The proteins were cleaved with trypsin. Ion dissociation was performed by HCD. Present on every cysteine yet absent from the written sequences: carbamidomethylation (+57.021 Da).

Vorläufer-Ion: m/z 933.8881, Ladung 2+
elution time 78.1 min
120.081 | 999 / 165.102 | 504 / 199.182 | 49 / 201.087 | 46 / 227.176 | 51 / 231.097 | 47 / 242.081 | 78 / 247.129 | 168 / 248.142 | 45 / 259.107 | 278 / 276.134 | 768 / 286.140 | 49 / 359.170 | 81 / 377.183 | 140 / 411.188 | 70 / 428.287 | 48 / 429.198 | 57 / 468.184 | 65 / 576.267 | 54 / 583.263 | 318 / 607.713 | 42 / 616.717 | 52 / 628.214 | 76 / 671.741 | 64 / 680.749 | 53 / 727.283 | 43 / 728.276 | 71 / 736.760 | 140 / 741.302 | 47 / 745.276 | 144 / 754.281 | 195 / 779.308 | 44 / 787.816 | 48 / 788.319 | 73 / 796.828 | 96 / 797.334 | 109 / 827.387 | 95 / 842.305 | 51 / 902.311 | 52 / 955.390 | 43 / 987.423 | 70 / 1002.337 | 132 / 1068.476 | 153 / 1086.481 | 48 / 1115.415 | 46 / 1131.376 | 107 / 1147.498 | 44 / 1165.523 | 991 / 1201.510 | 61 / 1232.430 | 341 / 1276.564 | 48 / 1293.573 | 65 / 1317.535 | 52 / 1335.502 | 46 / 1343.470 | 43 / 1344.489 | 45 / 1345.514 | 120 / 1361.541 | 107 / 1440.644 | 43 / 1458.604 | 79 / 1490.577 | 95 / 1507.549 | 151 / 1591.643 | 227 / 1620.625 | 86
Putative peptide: FQTECDVCHGTGDIID
How sure: confident
Elemental formula: C76H115N21O30S2; Error: +3.0 ppm; Matched intensity: 48%; Bonds covered: 10 of 15; Observed mass: 1865.762 Da; Cleavage: one end was not made by the enzyme; Order not fixed by the main ion series: F1-Q2, H9-T11, G12-D13, I15-D16
Peak labels:
247.129,y2
827.387,y8
987.423,y9
1086.481,y10
1201.510,y11
1361.541,y12
1490.577,y13
1591.643,y14
276.134,b2
377.183,b3
1335.502,b11
1507.549,b13
754.281,b13++
1620.625,b14
1068.476,y10-H2O
259.107,b2-NH3
359.170,b3-H2O
745.276,b13-H2O++
248.142,a2
199.182,int. II-CO
227.176,int. II
231.097,int. TE
286.140,int. GDI
120.081,imm. F